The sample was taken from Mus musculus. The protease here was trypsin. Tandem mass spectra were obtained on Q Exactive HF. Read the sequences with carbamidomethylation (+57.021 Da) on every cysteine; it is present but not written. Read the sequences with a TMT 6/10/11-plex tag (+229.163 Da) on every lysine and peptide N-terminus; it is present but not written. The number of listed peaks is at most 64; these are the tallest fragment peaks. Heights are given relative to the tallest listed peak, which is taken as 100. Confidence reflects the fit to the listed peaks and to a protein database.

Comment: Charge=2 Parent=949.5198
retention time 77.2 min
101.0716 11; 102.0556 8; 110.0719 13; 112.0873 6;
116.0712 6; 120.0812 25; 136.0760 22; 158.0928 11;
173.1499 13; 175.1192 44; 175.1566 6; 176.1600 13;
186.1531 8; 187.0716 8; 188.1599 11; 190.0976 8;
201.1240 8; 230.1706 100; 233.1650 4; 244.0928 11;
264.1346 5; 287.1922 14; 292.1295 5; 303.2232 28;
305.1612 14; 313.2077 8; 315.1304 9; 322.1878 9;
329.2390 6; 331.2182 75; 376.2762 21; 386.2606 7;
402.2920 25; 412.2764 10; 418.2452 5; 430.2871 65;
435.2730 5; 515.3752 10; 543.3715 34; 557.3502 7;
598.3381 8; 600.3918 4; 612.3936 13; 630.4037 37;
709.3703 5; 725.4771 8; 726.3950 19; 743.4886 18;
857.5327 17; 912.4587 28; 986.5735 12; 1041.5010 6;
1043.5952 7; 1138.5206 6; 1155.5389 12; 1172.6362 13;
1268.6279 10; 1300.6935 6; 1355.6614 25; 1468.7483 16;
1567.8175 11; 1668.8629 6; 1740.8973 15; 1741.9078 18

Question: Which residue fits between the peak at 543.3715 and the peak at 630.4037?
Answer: Observed 87.0322, residue mass 87.0320, matched to serine (S).

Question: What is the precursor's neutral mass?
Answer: 1897.025 Da, where the mass equals 2 times (m/z − 1.00728).

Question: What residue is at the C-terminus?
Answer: R (arginine).

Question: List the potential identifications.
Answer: TVISLNEGEQYLFR (confidence 99%)

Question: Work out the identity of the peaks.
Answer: y1 at 175.1192 | y2 at 322.1878 | y3 at 435.2730 | y4 at 598.3381 | y5 at 726.3950 | y7 at 912.4587 | y8 at 1041.5010 | y9 at 1155.5389 | y10 at 1268.6279 | y11 at 1355.6614 | y12 at 1468.7483 | y13 at 1567.8175 | b1 at 331.2182 | b2 at 430.2871 | b3 at 543.3715 | b4 at 630.4037 | b5 at 743.4886 | b6 at 857.5327 | b7 at 986.5735 | b8 at 1043.5952 | b9 at 1172.6362 | b10 at 1300.6935 | y1-NH3 at 158.0928 | y2-NH3 at 305.1612 | y3-NH3 at 418.2452 | y5-NH3 at 709.3703 | y9-NH3 at 1138.5206 | b2-H2O at 412.2764 | b4-H2O at 612.3936 | b5-H2O at 725.4771 | a1 at 303.2232 | a2 at 402.2920 | a3 at 515.3752 | int. EG at 187.0716 | int. IS at 201.1240 | int. NE at 244.0928 | int. QY-CO at 264.1346 | int. QY at 292.1295 | int. GEQ at 315.1304 | immonium Q at 101.0716 | immonium E at 102.0556 | immonium R-NH3 at 112.0873 | immonium F at 120.0812 | immonium Y at 136.0760 | whole tag at 230.1706

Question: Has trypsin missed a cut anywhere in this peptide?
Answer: No missed cleavages.

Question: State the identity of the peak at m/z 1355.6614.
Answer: m/z 1355.6614 is y11: the last 11 residues (SLNEGEQYLFR), charge 1+.